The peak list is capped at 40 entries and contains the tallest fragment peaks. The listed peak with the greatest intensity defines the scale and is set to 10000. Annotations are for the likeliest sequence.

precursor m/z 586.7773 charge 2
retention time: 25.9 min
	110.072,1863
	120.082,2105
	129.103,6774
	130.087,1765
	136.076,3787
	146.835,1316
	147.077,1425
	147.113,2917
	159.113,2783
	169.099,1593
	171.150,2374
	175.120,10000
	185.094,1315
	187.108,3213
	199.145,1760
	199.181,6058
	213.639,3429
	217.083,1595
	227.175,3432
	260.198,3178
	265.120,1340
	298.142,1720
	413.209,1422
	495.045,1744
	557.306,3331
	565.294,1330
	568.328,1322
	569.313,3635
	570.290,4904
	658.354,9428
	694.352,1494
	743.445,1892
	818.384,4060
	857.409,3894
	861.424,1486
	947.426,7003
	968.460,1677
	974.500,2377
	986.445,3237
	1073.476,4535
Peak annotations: y1-H2O (129.103), y8 (1073.476), y6 (857.409), immonium Y (136.076), y7 (986.445), b2 (187.108), y2 (260.198), y1 (147.113), a2 (159.113), y1-NH3 (130.087), b3-H2O (298.142), b2-H2O (169.099), y5 (694.352), y4 (565.294)
Likeliest peptide: VSEYESW[Dioxidation]IK - very likely
Modifications: dioxidation on W7
Precursor mass error: +0.3 ppm
Cleavages seen: 7 of 8
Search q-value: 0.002
Protein's organism: Danio rerio
Precursor neutral mass: 1171.540 Da

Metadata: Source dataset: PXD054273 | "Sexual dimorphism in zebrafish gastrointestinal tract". Sample species: Danio rerio. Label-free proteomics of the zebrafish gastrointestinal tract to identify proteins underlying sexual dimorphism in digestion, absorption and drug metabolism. Cleavage enzyme: trypsin. The peptide ions were fragmented by HCD; the mass spectrometer was Q Exactive HF.